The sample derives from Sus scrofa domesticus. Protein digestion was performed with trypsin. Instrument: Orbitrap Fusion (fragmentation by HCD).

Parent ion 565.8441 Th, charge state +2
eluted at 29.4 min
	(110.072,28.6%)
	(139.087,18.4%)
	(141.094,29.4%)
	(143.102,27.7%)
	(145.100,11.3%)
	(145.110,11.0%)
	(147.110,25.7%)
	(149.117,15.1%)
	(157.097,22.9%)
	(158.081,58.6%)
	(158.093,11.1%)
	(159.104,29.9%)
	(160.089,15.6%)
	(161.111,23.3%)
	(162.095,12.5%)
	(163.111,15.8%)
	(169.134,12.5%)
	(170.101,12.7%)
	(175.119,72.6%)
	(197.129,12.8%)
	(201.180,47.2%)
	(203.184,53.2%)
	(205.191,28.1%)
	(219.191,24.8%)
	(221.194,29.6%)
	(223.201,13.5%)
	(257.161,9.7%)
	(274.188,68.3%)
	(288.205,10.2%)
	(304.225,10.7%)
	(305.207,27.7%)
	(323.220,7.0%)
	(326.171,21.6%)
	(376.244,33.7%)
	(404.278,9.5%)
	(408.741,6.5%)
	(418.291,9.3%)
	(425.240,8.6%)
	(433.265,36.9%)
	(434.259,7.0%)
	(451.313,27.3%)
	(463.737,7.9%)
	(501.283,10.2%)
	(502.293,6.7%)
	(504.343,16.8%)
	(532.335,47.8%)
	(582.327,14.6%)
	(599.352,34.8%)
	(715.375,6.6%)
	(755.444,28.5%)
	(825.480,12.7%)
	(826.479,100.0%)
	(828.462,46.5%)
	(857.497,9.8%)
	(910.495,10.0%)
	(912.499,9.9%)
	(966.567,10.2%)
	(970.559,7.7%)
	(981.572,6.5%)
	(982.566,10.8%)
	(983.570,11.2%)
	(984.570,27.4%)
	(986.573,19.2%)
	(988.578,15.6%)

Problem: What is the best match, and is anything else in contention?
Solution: {"[iTRAQ8plex]-AGVPVEVR": "98%"}

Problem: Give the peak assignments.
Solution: 175.119 is y1; 274.188 is y2; 502.293 is y4; 599.352 is y5; 755.444 is y7; 376.244 is b1; 433.265 is b2; 532.335 is b3; 857.497 is b6; 158.093 is y1-NH3; 257.161 is y2-NH3; 582.327 is y5-NH3; 504.343 is a3; 326.171 is int PVE

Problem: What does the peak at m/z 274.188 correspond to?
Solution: The signal at m/z 274.188 is annotated y2: the last 2 residues (VR), charge 1+.

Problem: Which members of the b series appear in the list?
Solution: b1, b2, b3 and b6.

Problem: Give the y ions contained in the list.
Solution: y1, y2, y4, y5 and y7.